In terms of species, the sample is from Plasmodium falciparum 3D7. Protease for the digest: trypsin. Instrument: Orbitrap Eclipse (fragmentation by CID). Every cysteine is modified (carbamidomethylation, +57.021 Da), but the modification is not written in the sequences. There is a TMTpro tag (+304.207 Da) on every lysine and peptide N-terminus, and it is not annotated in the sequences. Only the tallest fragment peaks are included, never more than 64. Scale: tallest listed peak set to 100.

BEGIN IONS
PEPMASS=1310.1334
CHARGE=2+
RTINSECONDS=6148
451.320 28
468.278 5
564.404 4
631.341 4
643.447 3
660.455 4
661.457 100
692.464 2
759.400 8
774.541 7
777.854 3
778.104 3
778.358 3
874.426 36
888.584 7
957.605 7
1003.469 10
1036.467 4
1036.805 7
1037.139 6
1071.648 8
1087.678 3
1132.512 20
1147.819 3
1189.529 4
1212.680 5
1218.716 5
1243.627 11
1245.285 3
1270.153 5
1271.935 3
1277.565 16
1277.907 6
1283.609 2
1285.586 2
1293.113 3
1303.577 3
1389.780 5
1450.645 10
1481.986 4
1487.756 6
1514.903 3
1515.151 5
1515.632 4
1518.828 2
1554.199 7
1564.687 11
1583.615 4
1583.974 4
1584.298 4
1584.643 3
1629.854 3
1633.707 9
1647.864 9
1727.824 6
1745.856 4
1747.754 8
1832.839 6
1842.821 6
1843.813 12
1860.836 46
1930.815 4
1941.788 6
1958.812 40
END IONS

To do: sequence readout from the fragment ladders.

Neutral mass 2618.252 Da (precursor m/z 1310.1334, 2+).

In the y series, reading runs from the C-terminus and begins at water plus a proton (19.018):
y1 451.320: +432.302 = K(+304.21)
y2 564.404: +113.084 = L/I
y3 661.457: +97.053 = P
y4 774.541: +113.084 = L/I
y5 888.584: +114.043 = N
y ion 1487.756: +599.172 = an open gap
y ion 1745.856: +258.100 = tentatively E + E
From the end of the y ladder to the whole peptide (MH+): 873.40 = an open gap

b ladder as read from the N-terminus, with a proton (1.007) as the base:
b1 468.278: +467.271 = Y with the terminal +304.21
b2 631.341: +163.063 = Y
b3 759.400: +128.059 = Q
b4 874.426: +115.026 = D
b5 1003.469: +129.043 = E
b6 1132.512: +129.043 = E
b7 1189.529: +57.017 = G
b8 1303.577: +114.048 = N
b9 1450.645: +147.068 = F
b10 1564.687: +114.042 = N
b ion 1958.812: +394.125 = an open gap
How far from the last b ion to MH+ minus water? 642.44 = an open gap

Across the two ladders, b 1564.687 to the complement of y 888.584: 167.00 = S(+79.97)

Match: YYQDEEGNFNS(+79.97)NIPIK, calculated mass 2618.255 Da. Telling L from I takes more than these masses.

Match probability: 0.99
Fragment assignments: [(451.320, "y1"), (468.278, "b1"), (564.404, "y2"), (631.341, "b2"), (643.447, "y3-H2O"), (661.457, "y3"), (759.400, "b3"), (774.541, "y4"), (874.426, "b4"), (888.584, "y5"), (957.605, "y6-H3PO4"), (1003.469, "b5"), (1071.648, "y7-H3PO4"), (1132.512, "b6"), (1189.529, "b7"), (1218.716, "y8-H3PO4"), (1303.577, "b8"), (1389.780, "y10-H3PO4"), (1450.645, "b9"), (1487.756, "y10"), (1518.828, "y11-H3PO4"), (1564.687, "b10"), (1633.707, "b11-H3PO4"), (1647.864, "y12-H3PO4"), (1727.824, "y12-H2O"), (1745.856, "y12"), (1747.754, "b12-H3PO4"), (1930.815, "a13"), (1941.788, "b13-NH3"), (1958.812, "b13")]